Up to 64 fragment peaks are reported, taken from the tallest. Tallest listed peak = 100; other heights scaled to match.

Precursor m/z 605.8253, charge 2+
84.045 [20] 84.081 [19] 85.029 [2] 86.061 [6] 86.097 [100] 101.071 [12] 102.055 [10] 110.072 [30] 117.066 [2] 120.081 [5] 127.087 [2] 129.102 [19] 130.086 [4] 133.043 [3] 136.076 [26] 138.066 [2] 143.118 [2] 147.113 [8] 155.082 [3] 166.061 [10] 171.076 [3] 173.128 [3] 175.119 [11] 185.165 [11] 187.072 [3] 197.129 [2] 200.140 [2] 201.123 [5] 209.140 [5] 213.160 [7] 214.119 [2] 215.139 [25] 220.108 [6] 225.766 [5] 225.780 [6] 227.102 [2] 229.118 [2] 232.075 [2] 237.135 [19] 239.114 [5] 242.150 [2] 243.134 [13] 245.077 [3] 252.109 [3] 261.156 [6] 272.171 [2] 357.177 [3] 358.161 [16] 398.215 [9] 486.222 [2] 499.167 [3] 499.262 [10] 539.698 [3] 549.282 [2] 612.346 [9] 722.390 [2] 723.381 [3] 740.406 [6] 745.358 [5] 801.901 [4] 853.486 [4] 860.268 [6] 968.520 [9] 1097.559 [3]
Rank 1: LEDLQLTHNK (99%)
PTMs: none
Theoretical neutral mass: 1209.6354 Da
Bonds covered: 9 of 9
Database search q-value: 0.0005
Organism: Homo sapiens
Order not shown by the fragments: none
Annotated peaks: imm. E-18 = 84.045, imm. K-17 = 84.081, imm. L/I = 86.097, imm. Q = 101.071, imm. E = 102.055, imm. H = 110.072, y1-18 = 129.102, y1-17 = 130.086, y1 = 147.113, DL-28 internal = 201.123, a2 = 215.139, DL internal = 229.118, TH internal = 239.114, LQ internal = 242.150, b2 = 243.134, ED internal = 245.077, HN internal = 252.109, y2 = 261.156, DLQ internal = 357.177, b3 = 358.161, y3 = 398.215, EDLQ internal = 486.222, y4 = 499.262, y9^2+ = 549.282, y5 = 612.346, y6-18 = 722.390, y6-17 = 723.381, y6 = 740.406, y7 = 853.486, y8 = 968.520, y9 = 1097.559

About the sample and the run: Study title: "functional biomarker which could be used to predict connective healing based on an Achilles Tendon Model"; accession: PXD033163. Sample organism: Homo sapiens. Pulverized tendon solubilized in urea/NaCl/ProteaseMAX with bead disruption, reduced, alkylated, trypsin digested overnight, C18 cleanup; C18 EASY-spray nanoLC on Ultimate 3000 with Q Exactive HF, data-dependent HCD; label-free quantification. Conditions of this sample: material: Achilles tendon biopsy; clinical group: acute Achilles tendon rupture; method: C18 nanoLC, Q Exactive HF, data-dependent HCD. Peptides were produced with trypsin as the protease. Fragmentation method: HCD.